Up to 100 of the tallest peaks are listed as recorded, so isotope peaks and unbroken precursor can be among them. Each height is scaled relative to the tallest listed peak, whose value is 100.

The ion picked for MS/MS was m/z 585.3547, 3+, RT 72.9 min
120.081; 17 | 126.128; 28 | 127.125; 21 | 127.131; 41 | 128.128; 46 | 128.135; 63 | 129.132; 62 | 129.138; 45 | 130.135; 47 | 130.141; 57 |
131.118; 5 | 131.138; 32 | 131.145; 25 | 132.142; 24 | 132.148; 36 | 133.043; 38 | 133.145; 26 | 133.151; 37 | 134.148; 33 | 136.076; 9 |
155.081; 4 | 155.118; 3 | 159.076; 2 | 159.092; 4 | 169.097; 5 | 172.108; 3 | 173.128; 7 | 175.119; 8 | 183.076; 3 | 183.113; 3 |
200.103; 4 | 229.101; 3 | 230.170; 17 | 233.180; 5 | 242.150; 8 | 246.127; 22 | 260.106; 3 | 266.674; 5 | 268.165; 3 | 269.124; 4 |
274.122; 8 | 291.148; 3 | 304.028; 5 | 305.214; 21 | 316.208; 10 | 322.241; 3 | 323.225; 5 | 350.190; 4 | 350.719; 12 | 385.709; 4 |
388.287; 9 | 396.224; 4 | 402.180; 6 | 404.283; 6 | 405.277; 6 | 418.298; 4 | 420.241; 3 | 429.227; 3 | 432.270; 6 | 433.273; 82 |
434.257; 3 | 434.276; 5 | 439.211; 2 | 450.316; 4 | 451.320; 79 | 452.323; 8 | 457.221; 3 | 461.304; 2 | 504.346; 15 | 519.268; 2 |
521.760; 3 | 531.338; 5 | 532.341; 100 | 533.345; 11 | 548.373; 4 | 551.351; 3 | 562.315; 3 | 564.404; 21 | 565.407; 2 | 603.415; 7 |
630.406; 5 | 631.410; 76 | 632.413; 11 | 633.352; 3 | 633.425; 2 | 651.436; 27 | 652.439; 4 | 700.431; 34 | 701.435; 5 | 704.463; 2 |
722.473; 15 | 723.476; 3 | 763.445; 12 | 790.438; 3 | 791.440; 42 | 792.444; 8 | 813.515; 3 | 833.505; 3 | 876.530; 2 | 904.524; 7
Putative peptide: [+304.2071]-QVVTNAC[+57.0215]LIK[+304.2071]
Estimated confidence: probable
Formula: C65[13C]14H138N16[15N]4O21S; Mass error: +0.3 ppm; Intensity explained: 73%; Measured neutral mass: 1753.042 Da
Annotated peaks: y1 (451.320), y2 (564.404), b1 (433.273), b2 (532.341), b3 (631.410), a1 (405.277), a2 (504.346), a3 (603.415), int C[+57.0215]L-CO (246.127), int C[+57.0215]L (274.122), C(cam) immonium (133.043), cleaved tag (305.214), reporter (126.128), reporter (127.125), reporter (127.131), reporter (128.128), reporter (128.135), reporter (129.132), reporter (129.138), reporter (130.135), reporter (130.141), reporter (131.138), reporter (131.145), reporter (132.142), reporter (132.148), reporter (133.145), reporter (133.151), reporter (134.148), b1 iso1 (434.276), y1 iso1 (452.323), b2 iso1 (533.345), y2 iso1 (565.407), b3 iso1 (632.413)

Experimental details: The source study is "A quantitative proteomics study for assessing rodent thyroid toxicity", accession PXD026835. The specimen is from Rattus norvegicus. Digestion protease: trypsin. Fragment spectra were generated by HCD and measured on Q Exactive HF.